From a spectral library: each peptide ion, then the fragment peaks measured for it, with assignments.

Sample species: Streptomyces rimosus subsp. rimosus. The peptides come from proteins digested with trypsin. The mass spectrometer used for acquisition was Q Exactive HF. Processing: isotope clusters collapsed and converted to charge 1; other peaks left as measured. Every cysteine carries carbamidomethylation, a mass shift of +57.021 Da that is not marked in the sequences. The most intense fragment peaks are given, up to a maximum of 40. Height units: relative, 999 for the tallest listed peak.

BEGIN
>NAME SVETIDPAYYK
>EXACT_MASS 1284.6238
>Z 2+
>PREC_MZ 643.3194
102.056: 55 immonium E
110.072: 24
114.092: 41
129.103: 47 y_1-H2O
130.087: 28 y_1-NH3
136.076: 45 immonium Y
147.113: 62 y_1
159.113: 999 a_2
169.098: 63 b_2-H2O
175.119: 29
185.093: 32 int. DP-CO
187.108: 374 b_2
187.143: 28
203.103: 26 int. ET-CO
213.088: 83 int. DP
229.119: 47 int. VE
231.098: 38 int. ET
280.167: 33
284.125: 75 int. DPA
304.163: 29
308.161: 28
310.177: 119 y_2
316.151: 54 b_3
332.161: 106 int. PAY
399.188: 61 b_4-H2O
417.198: 30 b_4
441.199: 28
447.188: 38 int. DPAY
467.230: 47
473.241: 119 y_3
495.225: 39 int. PAYY
544.279: 34 y_4
641.331: 721 y_5
658.365: 42
756.358: 155 y_6
869.443: 77 y_7
970.489: 118 y_8
1081.521: 48 y_9-H2O
1099.532: 147 y_9
1284.609: 37
END
Chance of being right: 0.99

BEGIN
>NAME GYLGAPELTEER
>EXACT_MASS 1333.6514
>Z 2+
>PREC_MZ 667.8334
110.072: 56
120.081: 40
129.103: 34
130.066: 35
136.076: 222 immonium Y
157.134: 51
171.113: 63 int. LG
175.119: 110 y_1
185.129: 33
187.145: 52 int. LT-CO
193.098: 221 a_2
197.129: 49 int. LT-H2O
201.124: 42
215.140: 40 int. LT
221.093: 167 b_2
227.103: 47 int. PE
247.108: 58
289.155: 36
304.162: 60 y_2
312.155: 34
321.156: 86
334.177: 35 b_3
344.146: 34
349.151: 50
360.192: 59
417.213: 38
434.242: 107
534.254: 53 y_4
647.337: 96 y_5
674.358: 56
776.379: 69 y_6
811.417: 98
859.454: 36
873.433: 999 y_7
944.471: 81 y_8
1001.492: 445 y_9
1114.575: 76 y_10
1169.533: 55
1170.535: 64
1282.615: 42
END
Chance of being right: 0.99